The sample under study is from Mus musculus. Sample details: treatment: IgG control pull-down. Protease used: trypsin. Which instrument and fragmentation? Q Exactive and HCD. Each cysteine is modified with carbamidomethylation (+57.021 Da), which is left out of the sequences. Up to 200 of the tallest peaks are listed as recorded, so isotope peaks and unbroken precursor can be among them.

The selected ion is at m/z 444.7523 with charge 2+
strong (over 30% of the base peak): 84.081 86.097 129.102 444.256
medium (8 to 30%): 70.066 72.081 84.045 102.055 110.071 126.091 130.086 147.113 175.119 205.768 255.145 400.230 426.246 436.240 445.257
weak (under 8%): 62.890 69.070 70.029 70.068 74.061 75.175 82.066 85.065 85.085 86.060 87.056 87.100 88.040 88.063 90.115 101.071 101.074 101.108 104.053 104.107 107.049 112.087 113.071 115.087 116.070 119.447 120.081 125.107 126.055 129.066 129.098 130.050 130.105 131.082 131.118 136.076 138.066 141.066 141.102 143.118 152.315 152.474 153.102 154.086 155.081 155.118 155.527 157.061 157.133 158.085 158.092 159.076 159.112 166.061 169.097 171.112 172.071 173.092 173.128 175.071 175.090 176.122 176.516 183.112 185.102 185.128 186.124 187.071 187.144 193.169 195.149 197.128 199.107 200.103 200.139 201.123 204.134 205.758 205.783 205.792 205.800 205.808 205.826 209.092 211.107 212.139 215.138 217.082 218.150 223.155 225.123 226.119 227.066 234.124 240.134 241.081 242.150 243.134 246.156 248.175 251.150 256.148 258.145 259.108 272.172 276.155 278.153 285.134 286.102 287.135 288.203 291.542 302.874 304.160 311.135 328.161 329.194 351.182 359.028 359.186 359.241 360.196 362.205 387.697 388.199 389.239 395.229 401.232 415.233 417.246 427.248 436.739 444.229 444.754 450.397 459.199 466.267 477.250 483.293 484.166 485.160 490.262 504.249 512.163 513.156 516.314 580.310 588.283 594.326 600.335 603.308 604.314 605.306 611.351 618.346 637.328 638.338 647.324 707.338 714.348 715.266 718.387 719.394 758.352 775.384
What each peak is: 86.10: immonium L/I; 84.08: immonium K-NH3; 129.10: y1-H2O; 130.09: y1-NH3; 84.05: immonium Q-NH3; 147.11: y1; 436.24: precursor-NH3^2+; 126.09: immonium K(ac)-NH3; 101.07: immonium Q; 444.75: precursor^2+; 605.31: y5; 718.39: y6; 104.05: immonium M; 242.15: b4^2+; 278.15: y2; 588.28: y5-NH3; 388.20: y3-H2O; 85.09: immonium K-NH3 isotope; 101.11: immonium K; 477.25: y4; 594.33: b5-NH3; 466.27: b4-NH3; 87.10: immonium L/I isotope; 143.12: a1; 611.35: b5; 328.16: int QAQ; 130.11: y1-H2O isotope; 436.74: precursor-NH3^2+ isotope; 719.39: y6 isotope; 483.29: b4; 395.23: b3-NH3; 459.20: int QAQM; 351.18: y6-NH3^2+
Proposed peptide: K(+42.01)LQAQMK
Probability correct: 70%
Next best: (+42.01)-KLQAQMK - 30%